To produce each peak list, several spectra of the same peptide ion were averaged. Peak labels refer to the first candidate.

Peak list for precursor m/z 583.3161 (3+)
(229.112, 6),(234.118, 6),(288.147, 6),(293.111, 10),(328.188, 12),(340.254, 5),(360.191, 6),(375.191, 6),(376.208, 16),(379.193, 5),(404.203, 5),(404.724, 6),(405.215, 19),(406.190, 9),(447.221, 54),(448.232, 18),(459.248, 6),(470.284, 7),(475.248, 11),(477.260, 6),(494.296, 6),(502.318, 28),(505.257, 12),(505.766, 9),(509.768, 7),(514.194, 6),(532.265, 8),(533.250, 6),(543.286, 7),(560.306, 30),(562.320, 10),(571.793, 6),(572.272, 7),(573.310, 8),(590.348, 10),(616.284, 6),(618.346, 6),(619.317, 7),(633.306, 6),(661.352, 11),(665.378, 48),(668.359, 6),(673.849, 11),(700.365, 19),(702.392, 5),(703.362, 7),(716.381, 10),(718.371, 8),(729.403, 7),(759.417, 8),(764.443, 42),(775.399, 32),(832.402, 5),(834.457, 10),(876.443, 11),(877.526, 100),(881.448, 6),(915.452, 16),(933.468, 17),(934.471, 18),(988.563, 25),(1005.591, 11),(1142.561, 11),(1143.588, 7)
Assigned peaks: 360.191 (y4); 447.221 (y5 +S); 560.306 (y6 +I); 661.352 (y7 +T); 718.371 (y8 +G); 775.399 (y9 +G); 876.443 (y10 +T); 933.468 (y11 +G); 328.188 (b3 +VDI); 475.248 (b4 +F); 702.392 (b7 +IGG); 543.286 (y6-NH3); 700.365 (y8-H2O); 379.193 (y9-H2O++); 915.452 (y11-H2O); 1142.561 (y14-H2O); 1143.588 (y14-NH3); 571.793 (y14-H2O++); 572.272 (y14-NH3++); 375.191 (int(FIGG)); 448.232 (y5 isotope); 934.471 (y11 isotope)
Top candidate: VDIFIGGIGTGGTISGAGR
Posterior probability: 0.99
Alternative assignments: nothing close
Modified residues: none
Calculated mass: 1746.9264 Da
Share of listed intensity explained: 37%
Backbone bonds with an ion: 11 of 18
Order not shown by the fragments: V1-I3, I5-G7, G16-R19

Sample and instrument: The sample is from Zea mays. Tandem mass spectra were obtained by CID.